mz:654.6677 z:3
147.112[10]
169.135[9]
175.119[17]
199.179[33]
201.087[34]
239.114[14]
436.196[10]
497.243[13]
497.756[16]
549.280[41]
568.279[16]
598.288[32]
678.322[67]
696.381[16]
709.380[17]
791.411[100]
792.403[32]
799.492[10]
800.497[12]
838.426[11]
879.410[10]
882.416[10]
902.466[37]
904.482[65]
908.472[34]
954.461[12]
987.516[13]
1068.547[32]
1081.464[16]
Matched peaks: y1 at 175.119 | y3 at 436.196 | y4 at 549.280 | y5 at 678.322 | y6 at 791.411 | y7 at 904.482 | b4 at 497.243 | b5 at 568.279 | b6 at 696.381 | b7-H2O at 792.403
First choice: RPQDAKNTM(+15.99)ILEIC(+57.02)TR
Conf.: very strong, 99%
PTMs: oxidation on M9 and carbamidomethylation on C14
Chemical formula: C80H140N26O27S2
Precursor error: -0.5 ppm
Explained intensity: 51%
Backbone bonds with an ion: 9 of 15
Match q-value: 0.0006
From protein: Complement C3 (C3, P01024)
Organism: Homo sapiens
Precursor neutral mass: 1960.981 Da
Order not shown by the fragments: R1-D4, N7-M9, C14-T15

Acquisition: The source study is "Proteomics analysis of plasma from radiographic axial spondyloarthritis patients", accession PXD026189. The sample was taken from Homo sapiens. Conditions of this sample: material: depleted plasma; time: baseline; treatment: none (pre-treatment); clinical group: axial spondyloarthritis, responder. The digestion used trypsin. Instrument = Q Exactive HF.